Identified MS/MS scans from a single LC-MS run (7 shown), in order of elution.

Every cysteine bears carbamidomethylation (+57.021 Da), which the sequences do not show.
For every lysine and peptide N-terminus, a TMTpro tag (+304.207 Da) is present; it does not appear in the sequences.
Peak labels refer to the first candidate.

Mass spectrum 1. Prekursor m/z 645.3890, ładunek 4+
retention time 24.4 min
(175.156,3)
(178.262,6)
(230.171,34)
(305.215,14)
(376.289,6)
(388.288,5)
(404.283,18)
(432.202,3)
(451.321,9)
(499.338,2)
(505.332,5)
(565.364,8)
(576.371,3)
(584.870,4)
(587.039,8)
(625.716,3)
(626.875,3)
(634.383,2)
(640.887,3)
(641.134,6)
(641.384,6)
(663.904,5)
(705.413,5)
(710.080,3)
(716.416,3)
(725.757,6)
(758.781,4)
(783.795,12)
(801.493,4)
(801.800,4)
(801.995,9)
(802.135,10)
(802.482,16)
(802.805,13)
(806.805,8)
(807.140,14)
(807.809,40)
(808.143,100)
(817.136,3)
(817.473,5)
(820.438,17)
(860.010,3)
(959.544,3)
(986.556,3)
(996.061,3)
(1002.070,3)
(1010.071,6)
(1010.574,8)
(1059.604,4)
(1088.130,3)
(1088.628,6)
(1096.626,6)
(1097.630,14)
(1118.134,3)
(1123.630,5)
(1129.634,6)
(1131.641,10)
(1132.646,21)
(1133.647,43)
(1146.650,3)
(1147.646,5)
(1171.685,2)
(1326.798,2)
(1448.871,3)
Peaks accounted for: 404.283 -> b1, 820.438 -> b5, 305.215 -> cleaved tag, 451.321 -> y1, 587.039 -> y8^3, 565.364 -> y2, 376.289 -> a1, 641.134 -> precursor-NH3^4, 1088.628 -> y12^2 13C, 641.384 -> precursor-NH3^4 13C, 725.757 -> y12^3, 705.413 -> b4, 505.332 -> b2, 663.904 -> y7^2, 584.870 -> y5^2, 1088.130 -> y12^2, 576.371 -> b3, 640.887 -> precursor-H2O^4, 626.875 -> b6^2, 710.080 -> b12^3, 499.338 -> y3^2, 1326.798 -> y7
Peptide candidates:
1) VTAEDKGTGNKNK: 99%
Molecular formula: C87[13C]28H196N22[15N]8O34 | Precursor error: +1.4 ppm | Intensity explained: 24% | Source protein: Endoplasmic reticulum chaperone BiP (Hspa5, P20029) | Neutral mass: 2577.527 Da

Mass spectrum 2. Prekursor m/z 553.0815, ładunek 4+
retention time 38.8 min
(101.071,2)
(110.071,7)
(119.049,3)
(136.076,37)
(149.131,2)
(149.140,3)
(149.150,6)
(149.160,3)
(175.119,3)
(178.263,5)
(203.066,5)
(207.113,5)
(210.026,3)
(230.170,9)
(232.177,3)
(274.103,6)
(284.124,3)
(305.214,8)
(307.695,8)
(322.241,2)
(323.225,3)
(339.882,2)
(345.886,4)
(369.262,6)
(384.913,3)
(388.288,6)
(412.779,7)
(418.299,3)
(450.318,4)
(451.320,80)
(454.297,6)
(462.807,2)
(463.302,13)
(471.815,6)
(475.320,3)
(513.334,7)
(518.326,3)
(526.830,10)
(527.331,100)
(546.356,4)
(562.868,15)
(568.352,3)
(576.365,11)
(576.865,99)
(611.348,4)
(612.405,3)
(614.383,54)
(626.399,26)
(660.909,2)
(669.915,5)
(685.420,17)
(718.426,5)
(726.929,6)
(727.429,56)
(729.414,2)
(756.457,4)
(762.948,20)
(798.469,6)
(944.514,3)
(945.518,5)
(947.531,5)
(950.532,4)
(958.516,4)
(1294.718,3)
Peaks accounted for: 527.331 -> b4^2, 576.865 -> b5^2, 451.320 -> y1, 727.429 -> b8^2, 614.383 -> y2, 136.076 -> Imm-Y, 626.399 -> b6^2, 762.948 -> b9^2, 685.420 -> y3, 463.302 -> b3^2, 305.214 -> cleaved tag, 307.695 -> y2^2, 412.779 -> b2^2, 454.297 -> b3-H2O^2, 369.262 -> b1^2, 798.469 -> b10^2, 274.103 -> int. SDA, 669.915 -> b7^2, 718.426 -> b8-H2O^2, 203.066 -> int. SD, 958.516 -> y6, 756.457 -> y4, 518.326 -> b4-H2O^2, 568.352 -> b5-NH3^2, 660.909 -> b7-H2O^2, 101.071 -> Imm-Q
Peptide candidates:
1) KSTQVVSDAAYK: 99%
Molecular formula: C80[13C]21H168N18[15N]6O29 | Precursor error: +1.5 ppm | Intensity explained: 77% | Source protein: LIM zinc-binding domain-containing Nebulette (Nebl, Q9DC07) | Neutral mass: 2208.297 Da

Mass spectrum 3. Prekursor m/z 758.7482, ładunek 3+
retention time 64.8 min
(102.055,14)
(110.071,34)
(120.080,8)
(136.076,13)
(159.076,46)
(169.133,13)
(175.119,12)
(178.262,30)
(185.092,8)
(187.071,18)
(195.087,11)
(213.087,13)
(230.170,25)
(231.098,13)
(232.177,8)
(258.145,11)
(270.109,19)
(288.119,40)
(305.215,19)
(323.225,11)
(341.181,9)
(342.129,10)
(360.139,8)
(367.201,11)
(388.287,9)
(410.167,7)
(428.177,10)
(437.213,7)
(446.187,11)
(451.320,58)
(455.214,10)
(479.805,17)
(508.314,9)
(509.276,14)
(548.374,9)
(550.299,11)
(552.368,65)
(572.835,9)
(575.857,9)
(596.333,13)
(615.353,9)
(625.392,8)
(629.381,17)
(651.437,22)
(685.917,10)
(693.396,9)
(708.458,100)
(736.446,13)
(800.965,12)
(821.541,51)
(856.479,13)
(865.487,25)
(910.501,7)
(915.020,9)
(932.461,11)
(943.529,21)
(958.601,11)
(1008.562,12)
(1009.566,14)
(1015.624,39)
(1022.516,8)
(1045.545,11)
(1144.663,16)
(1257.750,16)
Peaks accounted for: 110.071 -> Imm-H, 305.215 -> cleaved tag, 509.276 -> b6^2, 102.055 -> Imm-E, 596.333 -> b2, 136.076 -> Imm-Y, 175.119 -> y1, 367.201 -> b3^2, 932.461 -> y9, 550.299 -> b7-NH3^2, 1045.545 -> y10, 615.353 -> b8^2, 120.080 -> Imm-F
Peptide candidates:
1) YQHVGQVLLFQAPEAGGR: 90%
Molecular formula: C97[13C]7H161N27[15N]2O28 | Precursor error: -0.6 ppm | Intensity explained: 16% | Source protein: Integrin alpha-L (Itgal, P24063) | Neutral mass: 2273.223 Da

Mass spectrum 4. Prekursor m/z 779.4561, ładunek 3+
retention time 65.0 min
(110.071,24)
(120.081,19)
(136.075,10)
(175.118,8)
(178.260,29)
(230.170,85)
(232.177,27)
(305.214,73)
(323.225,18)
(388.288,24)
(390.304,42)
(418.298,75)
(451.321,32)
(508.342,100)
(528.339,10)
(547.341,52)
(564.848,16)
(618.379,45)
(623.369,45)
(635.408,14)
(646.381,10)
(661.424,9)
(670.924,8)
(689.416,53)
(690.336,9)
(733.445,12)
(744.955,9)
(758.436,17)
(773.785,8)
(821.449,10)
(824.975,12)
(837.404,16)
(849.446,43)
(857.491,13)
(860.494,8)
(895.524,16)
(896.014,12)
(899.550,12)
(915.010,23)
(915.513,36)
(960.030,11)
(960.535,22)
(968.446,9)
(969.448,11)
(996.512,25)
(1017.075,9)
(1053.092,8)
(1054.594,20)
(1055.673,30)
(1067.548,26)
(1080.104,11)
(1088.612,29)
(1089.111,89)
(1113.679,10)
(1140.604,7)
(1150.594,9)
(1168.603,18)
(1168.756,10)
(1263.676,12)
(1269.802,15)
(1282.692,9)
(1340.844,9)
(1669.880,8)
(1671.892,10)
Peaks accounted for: 508.342 -> y2, 418.298 -> b1, 305.214 -> cleaved tag, 689.416 -> b4, 547.341 -> b2, 623.369 -> y3, 618.379 -> b3, 849.446 -> b5, 390.304 -> a1, 915.513 -> b11^2 13C, 451.321 -> y1, 1055.673 -> y4, 1067.548 -> b7, 996.512 -> b6, 915.010 -> b11^2, 960.535 -> y12^2 13C, 120.081 -> Imm-F, 1168.603 -> b8, 1269.802 -> y6, 635.408 -> y6^2, 857.491 -> b10^2, 1263.676 -> b9-H2O, 960.030 -> y12^2, 1168.756 -> y5, 821.449 -> a5, 528.339 -> y4^2, 1340.844 -> y7, 661.424 -> a4, 1150.594 -> b8-H2O, 773.785 -> precursor-NH3^3, 670.924 -> y7^2, 1140.604 -> a8
Peptide candidates:
1) IEAACFATIKDGK: 99%
Molecular formula: C86[13C]21H177N19[15N]6O29S | Precursor error: +3.1 ppm | Intensity explained: 60% | Source protein: Isocitrate dehydrogenase [NAD] subunit alpha, mitochondrial (Idh3a, Q9D6R2) | Neutral mass: 2335.346 Da

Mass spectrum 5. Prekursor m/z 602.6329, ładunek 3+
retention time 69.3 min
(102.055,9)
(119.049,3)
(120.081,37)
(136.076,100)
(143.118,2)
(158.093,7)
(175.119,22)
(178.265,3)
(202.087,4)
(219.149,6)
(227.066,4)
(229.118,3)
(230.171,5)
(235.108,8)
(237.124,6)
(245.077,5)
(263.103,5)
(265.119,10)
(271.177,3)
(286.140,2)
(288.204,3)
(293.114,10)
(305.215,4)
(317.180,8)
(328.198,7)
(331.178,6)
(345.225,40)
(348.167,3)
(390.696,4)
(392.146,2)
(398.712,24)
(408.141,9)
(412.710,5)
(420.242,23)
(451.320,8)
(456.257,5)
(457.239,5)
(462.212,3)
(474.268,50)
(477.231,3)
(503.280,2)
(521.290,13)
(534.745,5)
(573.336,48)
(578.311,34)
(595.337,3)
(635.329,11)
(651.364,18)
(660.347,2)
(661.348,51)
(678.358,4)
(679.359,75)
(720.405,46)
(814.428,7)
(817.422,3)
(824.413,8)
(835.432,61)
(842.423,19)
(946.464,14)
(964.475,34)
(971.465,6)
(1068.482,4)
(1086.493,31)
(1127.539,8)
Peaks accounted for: 136.076 -> Imm-Y, 679.359 -> b4, 835.432 -> y7, 661.348 -> b4-H2O, 474.268 -> y4, 573.336 -> y5, 720.405 -> y6, 345.225 -> y3, 120.081 -> Imm-F, 964.475 -> y8, 578.311 -> b3, 1086.493 -> b7, 420.242 -> b1, 175.119 -> y1, 842.423 -> b5, 651.364 -> a4, 946.464 -> y8-H2O, 521.290 -> b2, 265.119 -> int. TY, 293.114 -> int. YE, 102.055 -> Imm-E, 408.141 -> int. YED, 1127.539 -> y9, 824.413 -> b5-H2O, 235.108 -> int. DF-CO, 814.428 -> a5, 158.093 -> y1-NH3, 328.198 -> y3-NH3, 237.124 -> int. TY-CO, 971.465 -> b6, 263.103 -> int. DF, 245.077 -> int. ED, 457.239 -> y4-NH3, 456.257 -> y4-H2O, 1068.482 -> b7-H2O, 305.215 -> cleaved tag, 227.066 -> int. ED-H2O, 271.177 -> y2-NH3, 288.204 -> y2, 229.118 -> int. VE, 817.422 -> y7-H2O, 392.146 -> int. EDF, 503.280 -> b2-H2O, 286.140 -> int. VEG
Peptide candidates:
1) DTGTYEDFVEGLR: 99%
Molecular formula: C73[13C]7H121N17[15N]2O28 | Precursor error: -2.0 ppm | Intensity explained: 88% | Source protein: Myosin light chain 3 (Myl3, P09542) | Neutral mass: 1804.877 Da

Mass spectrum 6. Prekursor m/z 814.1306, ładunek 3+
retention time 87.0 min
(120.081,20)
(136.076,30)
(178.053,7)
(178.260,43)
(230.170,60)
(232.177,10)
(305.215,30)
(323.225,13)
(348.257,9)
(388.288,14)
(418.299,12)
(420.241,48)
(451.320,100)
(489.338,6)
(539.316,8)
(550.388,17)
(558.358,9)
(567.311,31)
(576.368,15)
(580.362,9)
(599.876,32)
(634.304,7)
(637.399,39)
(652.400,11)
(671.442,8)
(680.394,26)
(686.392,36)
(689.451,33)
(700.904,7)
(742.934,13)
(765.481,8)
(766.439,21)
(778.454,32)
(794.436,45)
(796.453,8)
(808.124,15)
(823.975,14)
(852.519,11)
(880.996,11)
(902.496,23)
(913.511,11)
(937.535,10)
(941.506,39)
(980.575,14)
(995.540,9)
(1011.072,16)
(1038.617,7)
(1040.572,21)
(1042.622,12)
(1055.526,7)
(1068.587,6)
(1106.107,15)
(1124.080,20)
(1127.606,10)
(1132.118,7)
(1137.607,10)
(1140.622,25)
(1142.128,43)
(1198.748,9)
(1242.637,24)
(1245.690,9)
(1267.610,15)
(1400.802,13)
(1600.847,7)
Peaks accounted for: 451.320 -> y1, 420.241 -> b1, 794.436 -> b4, 637.399 -> y2, 941.506 -> b5, 599.876 -> y4^2, 567.311 -> b2, 305.215 -> cleaved tag, 680.394 -> b3, 1242.637 -> b8, 902.496 -> b10^2, 1040.572 -> b6, 766.439 -> y3, 120.081 -> Imm-F, 1011.072 -> y11^2, 808.124 -> precursor-H2O^3, 823.975 -> y8^2, 1400.802 -> y6, 652.400 -> a3, 880.996 -> y9^2, 913.511 -> a5, 937.535 -> y10^2, 1127.606 -> b7, 1198.748 -> y4, 995.540 -> b11^2, 539.316 -> a2, 700.904 -> y6^2
Peptide candidates:
1) DFINFVSDKEWK: 99%
Molecular formula: C96[13C]21H177N19[15N]6O30 | Precursor error: +3.3 ppm | Intensity explained: 51% | Source protein: Thioredoxin-related transmembrane protein 1 (Tmx1, Q8VBT0) | Neutral mass: 2439.370 Da

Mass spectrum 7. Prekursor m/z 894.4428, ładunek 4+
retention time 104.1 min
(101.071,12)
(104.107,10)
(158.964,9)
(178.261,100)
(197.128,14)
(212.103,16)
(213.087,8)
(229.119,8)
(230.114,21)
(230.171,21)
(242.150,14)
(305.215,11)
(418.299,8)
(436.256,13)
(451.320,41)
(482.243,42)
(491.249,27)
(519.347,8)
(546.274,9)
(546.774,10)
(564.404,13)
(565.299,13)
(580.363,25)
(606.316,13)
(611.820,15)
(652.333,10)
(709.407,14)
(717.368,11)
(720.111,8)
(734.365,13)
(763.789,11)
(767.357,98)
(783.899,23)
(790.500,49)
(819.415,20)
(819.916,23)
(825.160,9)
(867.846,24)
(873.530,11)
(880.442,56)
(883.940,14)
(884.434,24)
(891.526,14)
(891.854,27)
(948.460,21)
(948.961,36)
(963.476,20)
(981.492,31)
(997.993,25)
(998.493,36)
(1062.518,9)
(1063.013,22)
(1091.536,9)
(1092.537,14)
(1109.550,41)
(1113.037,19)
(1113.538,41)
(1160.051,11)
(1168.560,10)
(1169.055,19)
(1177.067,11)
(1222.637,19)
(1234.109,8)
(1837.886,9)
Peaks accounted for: 767.357 -> b4, 880.442 -> b5, 451.320 -> y1, 1113.538 -> y16^2 13C, 1109.550 -> b7, 998.493 -> y14^2 13C, 948.961 -> y13^2 13C, 981.492 -> b6, 580.363 -> y2, 997.993 -> y14^2, 884.434 -> y12^2 13C, 783.899 -> y10^2, 819.916 -> y11^2 13C, 1063.013 -> y15^2 13C, 948.460 -> y13^2, 230.114 -> int. TQ, 963.476 -> b6-H2O, 819.415 -> y11^2, 1222.637 -> b8, 1113.037 -> y16^2, 1169.055 -> y17-NH3^2 13C, 212.103 -> int. TQ-H2O, 883.940 -> y12^2, 242.150 -> int. QL, 709.407 -> y3, 436.256 -> b1, 565.299 -> b2, 734.365 -> y9^2, 101.071 -> Imm-Q, 1177.067 -> y17^2, 305.215 -> cleaved tag, 652.333 -> b3, 1168.560 -> y17-NH3^2, 1062.518 -> y15^2, 1091.536 -> b7-H2O, 229.119 -> int. DL
Peptide candidates:
1) MESDLTQLQTEVEEAVQECRNAEEK: 99%
Molecular formula: C135[13C]14H246N36[15N]4O56S2 | Precursor error: -0.1 ppm | Intensity explained: 62% | Source protein: Myosin-6 (Myh6, Q02566) | Neutral mass: 3573.742 Da

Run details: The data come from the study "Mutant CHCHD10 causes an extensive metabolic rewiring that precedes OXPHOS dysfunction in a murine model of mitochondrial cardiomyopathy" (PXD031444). The specimen is from Mus musculus. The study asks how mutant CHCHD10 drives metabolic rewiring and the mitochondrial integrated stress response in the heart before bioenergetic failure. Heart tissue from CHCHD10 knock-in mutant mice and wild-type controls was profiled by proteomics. Sample conditions: material: heart. The protein sample was treated with trypsin for digestion. Fragmentation by HCD; spectra measured on Orbitrap Fusion Lumos.